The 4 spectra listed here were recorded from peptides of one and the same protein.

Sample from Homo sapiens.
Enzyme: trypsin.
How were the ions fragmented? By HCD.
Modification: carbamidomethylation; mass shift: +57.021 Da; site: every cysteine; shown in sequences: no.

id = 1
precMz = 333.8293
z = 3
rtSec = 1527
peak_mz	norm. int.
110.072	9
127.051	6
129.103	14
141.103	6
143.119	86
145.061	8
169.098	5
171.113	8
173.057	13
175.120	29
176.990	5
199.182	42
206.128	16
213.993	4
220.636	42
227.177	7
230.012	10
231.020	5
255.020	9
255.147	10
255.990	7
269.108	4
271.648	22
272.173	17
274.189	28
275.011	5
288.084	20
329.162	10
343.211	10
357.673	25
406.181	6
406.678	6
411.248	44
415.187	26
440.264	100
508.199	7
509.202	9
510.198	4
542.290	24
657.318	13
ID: GIDGN[Deamidated]MHVR, 99%
Marked peaks: 143.119 = a2 | 411.248 = y3 | 175.120 = y1 | 274.189 = y2 | 415.187 = y7^2 | 357.673 = y6^2 | 542.290 = y4 | 271.648 = y4^2 | 288.084 = internal-DGN[Deamidated] | 206.128 = y3^2 | 657.318 = y5 | 173.057 = internal-DG | 329.162 = y5^2 | 110.072 = immonium H | 145.061 = internal-DG-CO | 171.113 = b2 | 406.678 = y7-NH3^2 | 406.181 = y7-H2O^2 | 269.108 = internal-MH

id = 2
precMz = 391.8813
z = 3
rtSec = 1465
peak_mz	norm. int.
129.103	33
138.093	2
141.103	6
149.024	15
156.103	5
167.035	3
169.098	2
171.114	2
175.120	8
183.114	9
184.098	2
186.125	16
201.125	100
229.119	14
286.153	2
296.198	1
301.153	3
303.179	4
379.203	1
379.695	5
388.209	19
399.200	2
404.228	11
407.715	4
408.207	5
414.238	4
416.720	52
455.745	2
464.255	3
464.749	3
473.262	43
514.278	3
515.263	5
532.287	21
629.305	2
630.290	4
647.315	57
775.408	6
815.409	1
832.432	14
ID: DLLGKDQTQR, 99%
Marked peaks: 201.125 = a2 | 647.315 = y5 | 416.720 = y7^2 | 473.262 = y8^2 | 532.287 = y4 | 388.209 = y6^2 | 186.125 = internal-GK | 229.119 = b2 | 832.432 = y7 | 404.228 = y3 | 175.120 = y1 | 775.408 = y6 | 379.695 = y6-NH3^2 | 408.207 = y7-NH3^2 | 515.263 = y4-NH3 | 407.715 = y7-H2O^2 | 630.290 = y5-NH3 | 414.238 = internal-LGKD | 303.179 = y2 | 464.749 = y8-NH3^2 | 464.255 = y8-H2O^2 | 301.153 = internal-GKD | 514.278 = y4-H2O | 629.305 = y5-H2O | 171.114 = internal-LG | 286.153 = y2-NH3 | 379.203 = y6-H2O^2 | 815.409 = y7-NH3

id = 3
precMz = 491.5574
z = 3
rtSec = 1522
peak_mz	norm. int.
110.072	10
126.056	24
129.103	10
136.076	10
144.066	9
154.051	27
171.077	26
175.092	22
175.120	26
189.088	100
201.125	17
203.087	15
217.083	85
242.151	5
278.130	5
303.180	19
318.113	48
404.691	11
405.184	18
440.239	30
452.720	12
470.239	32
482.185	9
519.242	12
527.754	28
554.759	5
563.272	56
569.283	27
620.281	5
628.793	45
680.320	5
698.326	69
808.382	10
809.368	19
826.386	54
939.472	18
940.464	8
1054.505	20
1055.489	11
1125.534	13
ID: SEMADLQQ[Deamidated]EHQR, 98%
Marked peaks: 189.088 = a2 | 217.083 = b2 | 698.326 = y5 | 563.272 = y9^2 | 826.386 = y6 | 318.113 = internal-MAD | 628.793 = y10^2 | 470.239 = y7^2 | 440.239 = y3 | 527.754 = y8^2 | 569.283 = y4 | 175.120 = y1 | 175.092 = internal-MA-CO | 1054.505 = y8 | 303.180 = y2 | 405.184 = y6-NH3^2 | 939.472 = y7 | 203.087 = internal-MA | 1125.534 = y9 | 519.242 = y8-NH3^2 | 404.691 = y6-H2O^2 | 110.072 = immonium H | 808.382 = y6-H2O | 680.320 = y5-H2O | 620.281 = y10-NH3^2 | 242.151 = internal-LQ | 554.759 = y9-NH3^2

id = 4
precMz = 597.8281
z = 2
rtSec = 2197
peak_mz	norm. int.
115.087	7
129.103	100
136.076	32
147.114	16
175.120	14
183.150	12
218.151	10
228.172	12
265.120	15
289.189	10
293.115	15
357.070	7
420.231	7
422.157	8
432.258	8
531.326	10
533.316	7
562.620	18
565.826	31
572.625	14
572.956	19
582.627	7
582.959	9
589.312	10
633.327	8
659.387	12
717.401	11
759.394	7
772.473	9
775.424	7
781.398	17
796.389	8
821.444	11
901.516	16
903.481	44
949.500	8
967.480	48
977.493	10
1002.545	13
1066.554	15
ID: KVWTM[Oxidation]LMAAK, 99%
Marked peaks: 129.103 = y1-H2O | 967.480 = y8 | 903.481 = y8-CH4SO | 565.826 = p-CH4SO^2 | 781.398 = y7 | 147.114 = y1 | 1066.554 = y9 | 1002.545 = y9-CH4SO | 228.172 = b2 | 717.401 = y7-CH4SO | 589.312 = p-NH3^2 | 289.189 = y3 | 218.151 = y2 | 977.493 = b8 | 949.500 = a8 | 775.424 = b6 | 420.231 = y4 | 533.316 = y5

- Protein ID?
  Kinesin-like protein KIF3A (KIF3A, Q9Y496).

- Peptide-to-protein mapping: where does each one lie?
  DLLGKDQTQR (159-168), GIDGNMHVR (234-242), KVWTMLMAAK (548-557), SEMADLQQEHQR (558-569).

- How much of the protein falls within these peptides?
  6%, that is 41 of 699 residues.